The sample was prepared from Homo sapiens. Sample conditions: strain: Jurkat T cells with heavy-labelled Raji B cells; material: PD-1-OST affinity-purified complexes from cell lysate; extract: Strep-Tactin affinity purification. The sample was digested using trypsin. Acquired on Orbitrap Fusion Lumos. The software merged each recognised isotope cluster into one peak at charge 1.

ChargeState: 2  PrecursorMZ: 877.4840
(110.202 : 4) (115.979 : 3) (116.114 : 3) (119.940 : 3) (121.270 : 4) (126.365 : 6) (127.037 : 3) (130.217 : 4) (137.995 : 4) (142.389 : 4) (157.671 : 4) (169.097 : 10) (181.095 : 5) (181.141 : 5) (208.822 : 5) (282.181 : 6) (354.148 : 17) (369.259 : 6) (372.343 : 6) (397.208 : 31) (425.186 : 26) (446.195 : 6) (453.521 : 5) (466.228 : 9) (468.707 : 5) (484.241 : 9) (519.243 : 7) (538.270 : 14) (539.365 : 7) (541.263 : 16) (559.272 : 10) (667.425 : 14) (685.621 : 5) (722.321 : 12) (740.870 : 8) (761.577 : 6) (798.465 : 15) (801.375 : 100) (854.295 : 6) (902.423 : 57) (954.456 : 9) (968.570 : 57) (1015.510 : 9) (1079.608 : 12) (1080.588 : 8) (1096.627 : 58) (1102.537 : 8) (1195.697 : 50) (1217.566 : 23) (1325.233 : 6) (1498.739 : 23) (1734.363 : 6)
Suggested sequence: STGEALVQGLMGAAVTLK(+8.01) (prob. 90%)
Modified residues: a heavy SILAC label on K18
Monoisotopic mass: 1752.9535 Da
Precursor mass error: -0.0 ppm
Matched intensity: 33%
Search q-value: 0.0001
Protein match: Ubiquinone biosynthesis protein COQ9, mitochondrial (COQ9, O75208)
Position in protein: 292-309
Precursor neutral mass: 1752.953 Da
Residues whose order the peaks leave open: S1-L6, G9-L10, G12-A13, A14-V15, T16-K18
Interpreted peaks: {"369.259": "y3", "539.365": "y5", "667.425": "y7", "798.465": "y8", "968.570": "y10", "1096.627": "y11", "1195.697": "y12", "559.272": "b6", "1079.608": "y11-NH3", "541.263": "b6-H2O"}